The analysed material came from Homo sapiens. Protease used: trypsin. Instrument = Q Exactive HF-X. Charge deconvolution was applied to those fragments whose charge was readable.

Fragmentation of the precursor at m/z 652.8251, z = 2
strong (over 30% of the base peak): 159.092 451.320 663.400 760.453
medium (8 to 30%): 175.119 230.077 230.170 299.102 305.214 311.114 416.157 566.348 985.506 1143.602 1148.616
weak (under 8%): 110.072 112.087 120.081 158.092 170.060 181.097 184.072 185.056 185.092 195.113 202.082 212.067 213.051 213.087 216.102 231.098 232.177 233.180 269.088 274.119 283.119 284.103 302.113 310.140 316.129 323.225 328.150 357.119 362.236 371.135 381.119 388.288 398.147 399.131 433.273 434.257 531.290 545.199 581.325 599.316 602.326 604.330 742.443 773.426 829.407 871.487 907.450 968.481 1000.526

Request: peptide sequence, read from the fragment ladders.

Neutral mass 1303.636 Da (precursor m/z 652.8251, 2+).

y series | from C-terminus | start H2O + H+ (19.018):
y1 451.320: +432.302 = K(+304.21)
y2 566.348: +115.028 = D
y3 663.400: +97.052 = P
y4 760.453: +97.053 = P
From the last y ion to the intact peptide (MH+): 544.19 = a gap that this step does not resolve

b series (read from the N-terminus; start 1.007, a proton):
b2 230.077: +229.070 = possibly D + N
b3 416.157: +186.080 = W
b4 545.199: +129.042 = E

Partial sequence: {229.070}WEPPDK(tmtpro).

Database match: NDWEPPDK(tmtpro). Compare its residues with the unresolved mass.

Gap 229.070 -> ND (229.070)
Its calculated mass is 1303.637 Da, and the precursor gives 1303.636.

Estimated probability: 0.99
Annotated peaks:
159.092,imm(W)
185.092,PD-CO internal
195.113,PP internal
202.082,a2
212.067,b2-H2O
213.051,b2-NH3
213.087,PD internal
230.077,b2
274.119,DW-CO internal
302.113,DW internal
305.214,cleaved tag
310.140,PPD internal
316.129,WE internal
398.147,b3-H2O
399.131,b3-NH3
416.157,b3
451.320,y1
545.199,b4
566.348,y2
663.400,y3
742.443,y4-H2O
760.453,y4
871.487,y5-H2O